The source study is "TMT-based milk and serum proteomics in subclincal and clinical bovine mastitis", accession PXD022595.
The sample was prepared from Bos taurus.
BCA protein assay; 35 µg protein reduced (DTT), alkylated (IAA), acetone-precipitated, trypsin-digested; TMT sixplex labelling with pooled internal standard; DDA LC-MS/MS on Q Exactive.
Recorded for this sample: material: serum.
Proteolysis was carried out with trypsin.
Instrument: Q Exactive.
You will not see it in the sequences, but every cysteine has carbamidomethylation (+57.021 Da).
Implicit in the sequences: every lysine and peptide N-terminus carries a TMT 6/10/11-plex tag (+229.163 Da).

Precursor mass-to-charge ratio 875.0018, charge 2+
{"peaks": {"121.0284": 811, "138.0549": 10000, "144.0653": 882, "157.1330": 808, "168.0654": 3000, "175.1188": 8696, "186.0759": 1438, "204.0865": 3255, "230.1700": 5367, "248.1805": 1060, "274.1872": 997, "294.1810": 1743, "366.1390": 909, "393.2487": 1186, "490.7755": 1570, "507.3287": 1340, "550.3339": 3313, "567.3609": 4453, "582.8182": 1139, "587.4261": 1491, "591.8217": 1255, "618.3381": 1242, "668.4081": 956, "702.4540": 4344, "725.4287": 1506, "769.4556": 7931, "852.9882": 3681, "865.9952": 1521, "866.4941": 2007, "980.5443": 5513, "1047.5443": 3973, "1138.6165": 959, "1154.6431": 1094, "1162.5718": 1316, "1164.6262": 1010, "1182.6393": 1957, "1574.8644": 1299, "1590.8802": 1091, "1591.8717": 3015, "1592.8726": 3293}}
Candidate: KDYDTTPPVVR
Estimated probability: 99%
PTMs: only the fixed ones
Precursor mass error: +0.9 ppm
Intensity explained: 60%
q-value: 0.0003
Neutral mass: 1747.989 Da
Peaks accounted for:
ion	m/z
y1	175.1188
tag ion	230.1700
y2	274.1872
int PPV	294.1810
int PPVV	393.2487
y5-NH3	550.3339
y5	567.3609
b6-H2O^2	582.8182
b1	587.4261
b6^2	591.8217
y6	668.4081
b2	702.4540
y7	769.4556
precursor-H2O^2	865.9952
precursor-NH3^2	866.4941
b4	980.5443
y9	1047.5443
a6	1154.6431
y10	1162.5718
b6-H2O	1164.6262
b6	1182.6393